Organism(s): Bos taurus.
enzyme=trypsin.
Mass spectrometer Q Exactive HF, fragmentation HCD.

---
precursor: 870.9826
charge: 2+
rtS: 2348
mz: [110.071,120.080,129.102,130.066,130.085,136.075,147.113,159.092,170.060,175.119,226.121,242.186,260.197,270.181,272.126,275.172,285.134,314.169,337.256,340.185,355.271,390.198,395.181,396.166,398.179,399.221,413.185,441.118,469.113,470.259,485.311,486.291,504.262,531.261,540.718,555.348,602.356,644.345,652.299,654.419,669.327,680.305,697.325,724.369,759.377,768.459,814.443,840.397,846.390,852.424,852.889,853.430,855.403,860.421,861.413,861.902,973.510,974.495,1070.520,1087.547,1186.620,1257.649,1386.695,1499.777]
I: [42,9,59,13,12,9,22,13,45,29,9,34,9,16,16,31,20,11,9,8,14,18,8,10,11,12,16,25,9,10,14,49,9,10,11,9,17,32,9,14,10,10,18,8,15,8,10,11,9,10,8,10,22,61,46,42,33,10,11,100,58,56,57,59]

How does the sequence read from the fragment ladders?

A neutral mass of 1739.951 Da follows from the precursor at m/z 870.9826 with charge 2+.

y ladder as read from the C-terminus, with water plus a proton (19.018) as the base:
y1 175.119: +156.101 = R
y 531.261: +356.142 = a gap, not read here
y 644.345: +113.084 = L/I
y 759.377: +115.032 = D
y 860.421: +101.044 = T
y 973.510: +113.089 = L/I
y 1087.547: +114.037 = N
y 1186.620: +99.073 = V
y 1257.649: +71.029 = A
y 1386.695: +129.046 = E
y 1499.777: +113.082 = L/I
What is left from the last y ion to MH+: 241.18 = a gap that may be K + L/I (this step gives no order)

b ions: N-terminus first, starting mass one proton (1.007):
b2 242.186: +241.179 = a gap that may be K + L/I (this step gives no order)
b3 355.271: +113.085 = L/I
b5 555.348: +200.077 = a gap that may be A + E (this step gives no order)
b6 654.419: +99.071 = V
b7 768.459: +114.040 = N

That gives [241.179]LEAVNLTDL[356.142]R; these steps do not settle the rest. L is written for L/I.

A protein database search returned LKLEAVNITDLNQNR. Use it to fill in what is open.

241.179 Da is LK, whose residues add up to 241.179.
356.142 Da is NQN, whose residues add up to 356.144.
Its calculated mass is 1739.953 Da, and the precursor gives 1739.951.

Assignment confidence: almost certain
Peak labels: y1 175.119, y4 531.261, y5 644.345, y6 759.377, y7 860.421, y8 973.510, y9 1087.547, y10 1186.620, y11 1257.649, y12 1386.695, y13 1499.777, y14^2 814.443, b2 242.186, b3 355.271, b5 555.348, b6 654.419, b7 768.459, y9-17 1070.520, b3-18 337.256, internal LEA 314.169